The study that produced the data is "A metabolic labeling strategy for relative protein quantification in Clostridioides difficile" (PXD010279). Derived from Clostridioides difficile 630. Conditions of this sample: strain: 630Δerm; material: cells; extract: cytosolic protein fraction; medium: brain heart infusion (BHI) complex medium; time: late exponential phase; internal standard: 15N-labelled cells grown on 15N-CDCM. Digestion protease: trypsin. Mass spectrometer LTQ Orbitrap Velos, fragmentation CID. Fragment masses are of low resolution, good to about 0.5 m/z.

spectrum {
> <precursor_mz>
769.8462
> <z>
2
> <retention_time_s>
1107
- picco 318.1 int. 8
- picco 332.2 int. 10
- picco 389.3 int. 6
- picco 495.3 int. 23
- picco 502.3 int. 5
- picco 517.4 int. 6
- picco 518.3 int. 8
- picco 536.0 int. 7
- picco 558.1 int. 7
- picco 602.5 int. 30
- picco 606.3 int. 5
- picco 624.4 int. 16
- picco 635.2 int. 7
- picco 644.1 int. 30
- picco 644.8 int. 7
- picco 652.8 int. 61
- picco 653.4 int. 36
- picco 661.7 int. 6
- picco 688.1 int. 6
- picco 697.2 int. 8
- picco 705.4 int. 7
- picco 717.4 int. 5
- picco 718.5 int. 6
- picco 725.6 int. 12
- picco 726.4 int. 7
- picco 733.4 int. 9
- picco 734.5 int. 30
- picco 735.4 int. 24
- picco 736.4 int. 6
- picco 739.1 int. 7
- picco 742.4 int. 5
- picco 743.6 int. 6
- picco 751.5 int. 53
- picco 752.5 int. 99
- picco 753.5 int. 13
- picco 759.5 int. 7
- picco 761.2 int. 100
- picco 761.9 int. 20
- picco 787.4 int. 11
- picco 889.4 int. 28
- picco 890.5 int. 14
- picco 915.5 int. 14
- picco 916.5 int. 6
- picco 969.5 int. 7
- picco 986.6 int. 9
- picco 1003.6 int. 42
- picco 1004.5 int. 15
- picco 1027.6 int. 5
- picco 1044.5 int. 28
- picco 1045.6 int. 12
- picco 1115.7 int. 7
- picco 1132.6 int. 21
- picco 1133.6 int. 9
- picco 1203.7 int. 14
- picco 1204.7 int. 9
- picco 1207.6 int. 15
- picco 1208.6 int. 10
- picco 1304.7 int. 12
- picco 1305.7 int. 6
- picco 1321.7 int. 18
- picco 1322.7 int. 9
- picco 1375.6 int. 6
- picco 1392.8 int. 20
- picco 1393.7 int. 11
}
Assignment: AYTAENHQEYNAK (confident)
Modifications: none
Chemical formula: C66H95N19O24
Error: -1.2 ppm
Matched intensity: 76%
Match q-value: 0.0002
Organism: Clostridioides difficile
Measured neutral mass: 1537.678 Da
Order not shown by the fragments: A1-Y2
Matched peaks: 318.1 b3-H2O; 332.2 y3; 389.3 b4-H2O; 495.3 y4; 502.3 y8++; 518.3 b5-H2O; 602.5 y10++; 606.3 y5-H2O; 624.4 y5; 644.1 y11-H2O++; 652.8 y11++; 725.6 y12-H2O++; 734.5 y12++ or y6-H2O; 752.5 y6; 753.5 y6 13C; 759.5 a7; 761.2 p-H2O++; 787.4 b7; 889.4 y7; 890.5 y7 13C; 915.5 b8; 916.5 b8 13C; 986.6 y8-NH3; 1003.6 y8; 1004.5 y8 13C; 1027.6 b9-NH3; 1044.5 b9; 1045.6 b9 13C; 1115.7 y9-NH3; 1132.6 y9; 1133.6 y9 13C; 1203.7 y10; 1204.7 y10 13C; 1207.6 b10; 1208.6 b10 13C; 1304.7 y11; 1305.7 y11 13C; 1321.7 b11; 1322.7 b11 13C; 1375.6 b12-NH3; 1392.8 b12; 1393.7 b12 13C